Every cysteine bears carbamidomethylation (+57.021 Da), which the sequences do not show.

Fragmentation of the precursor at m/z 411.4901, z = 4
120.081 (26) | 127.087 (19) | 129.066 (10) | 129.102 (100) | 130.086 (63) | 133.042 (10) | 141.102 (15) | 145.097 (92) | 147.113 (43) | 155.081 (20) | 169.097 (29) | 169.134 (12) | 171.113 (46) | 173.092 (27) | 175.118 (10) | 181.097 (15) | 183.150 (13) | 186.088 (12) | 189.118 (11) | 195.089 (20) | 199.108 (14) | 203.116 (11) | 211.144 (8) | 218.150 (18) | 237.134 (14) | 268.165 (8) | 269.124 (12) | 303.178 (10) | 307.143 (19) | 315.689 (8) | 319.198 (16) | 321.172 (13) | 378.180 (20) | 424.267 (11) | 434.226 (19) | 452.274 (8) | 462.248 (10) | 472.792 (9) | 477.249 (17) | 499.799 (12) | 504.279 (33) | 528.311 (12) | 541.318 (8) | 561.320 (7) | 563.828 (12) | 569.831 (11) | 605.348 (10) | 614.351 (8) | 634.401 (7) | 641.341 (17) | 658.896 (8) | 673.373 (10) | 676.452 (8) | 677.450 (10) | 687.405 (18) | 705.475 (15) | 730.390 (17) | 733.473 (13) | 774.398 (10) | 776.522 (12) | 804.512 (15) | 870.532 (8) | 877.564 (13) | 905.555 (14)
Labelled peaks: y1-H2O 129.102, y1-NH3 130.086, y1 147.113, a2 171.113, b2-H2O 181.097, b2 199.108, y2 218.150, int(GPL) 268.165, y3 319.198, y6^2 321.172, int(GPLR) 424.267, b9^2 452.274, y5 504.279, y6 641.341, y12^2 658.896, int(PLRPIV) 676.452, y13^2 687.405
First choice: PTAGPLRPIVHGQTAK
ID confidence: 99%
Mods: none; Elemental formula: C73H123N23O20; Precursor mass error: -0.1 ppm; Explained intensity: 38%; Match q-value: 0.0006; Observed mass: 1641.931 Da

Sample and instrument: Protein digestion was performed with trypsin. Acquired with HCD fragmentation.